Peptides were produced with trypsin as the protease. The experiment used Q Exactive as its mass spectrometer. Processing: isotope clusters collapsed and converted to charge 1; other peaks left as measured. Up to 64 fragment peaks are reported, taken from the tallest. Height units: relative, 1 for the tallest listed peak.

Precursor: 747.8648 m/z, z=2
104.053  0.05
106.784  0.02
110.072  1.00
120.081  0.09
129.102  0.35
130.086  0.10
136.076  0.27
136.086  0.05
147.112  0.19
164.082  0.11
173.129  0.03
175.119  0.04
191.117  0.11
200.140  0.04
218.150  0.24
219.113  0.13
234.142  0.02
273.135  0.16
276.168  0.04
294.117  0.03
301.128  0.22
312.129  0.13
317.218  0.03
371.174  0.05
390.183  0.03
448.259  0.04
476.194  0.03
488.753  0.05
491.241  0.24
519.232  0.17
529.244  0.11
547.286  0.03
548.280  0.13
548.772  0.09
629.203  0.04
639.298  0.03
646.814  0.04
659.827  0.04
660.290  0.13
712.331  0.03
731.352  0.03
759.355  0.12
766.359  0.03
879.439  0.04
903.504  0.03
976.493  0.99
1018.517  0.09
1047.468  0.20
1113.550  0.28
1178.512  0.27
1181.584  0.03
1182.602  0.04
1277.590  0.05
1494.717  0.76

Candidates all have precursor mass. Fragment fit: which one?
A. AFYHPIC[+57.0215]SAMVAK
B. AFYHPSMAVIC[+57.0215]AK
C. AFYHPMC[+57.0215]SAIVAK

A

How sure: 99%
Peak identities: 147.112 y1 +K; 218.150 y2 +A; 317.218 y3 +V; 448.259 y4 +M; 766.359 y7 +C[+57.0215]SA; 879.439 y8 +I; 976.493 y9 +P; 488.753 y9 2+; 1113.550 y10 +H; 219.113 b2 +AF; 519.232 b4 +YH; 1047.468 b9; 1178.512 b10 +M; 1277.590 b11 +V; 639.298 b11 2+; 129.102 y1-H2O; 130.086 y1-NH3; 200.140 y2-H2O; 548.280 y10-H2O 2+; 548.772 y10-NH3 2+; 191.117 a2; 491.241 a4; 1494.717 precursor; 273.135 int YH-CO; 301.128 int YH; 371.174 int PIC[+57.0215]; 529.244 int PIC[+57.0215]SA; 104.053 imm M; 110.072 imm H; 120.081 imm F; 136.076 imm Y